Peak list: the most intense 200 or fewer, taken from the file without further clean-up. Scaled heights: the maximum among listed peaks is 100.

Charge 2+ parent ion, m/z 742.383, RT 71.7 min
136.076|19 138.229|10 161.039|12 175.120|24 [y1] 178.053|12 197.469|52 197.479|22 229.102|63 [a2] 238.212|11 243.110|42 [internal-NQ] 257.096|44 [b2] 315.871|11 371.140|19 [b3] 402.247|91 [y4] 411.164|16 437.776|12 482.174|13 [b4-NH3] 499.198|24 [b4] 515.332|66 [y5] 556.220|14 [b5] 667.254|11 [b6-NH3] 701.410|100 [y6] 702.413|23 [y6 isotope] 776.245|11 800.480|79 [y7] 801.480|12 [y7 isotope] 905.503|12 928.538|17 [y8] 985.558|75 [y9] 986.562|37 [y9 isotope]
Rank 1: C(pyrocam)INQGQVWIGGIR 75%; else other 25%
Observed mass: 1482.751 Da

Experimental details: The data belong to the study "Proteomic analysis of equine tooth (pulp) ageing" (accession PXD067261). Taxonomy: Equus caballus. Sample conditions: material: dental pulp of cheek tooth; extract: guanidine hydrochloride extract. The proteins were cleaved with trypsin. Analysis was carried out on Q Exactive HF.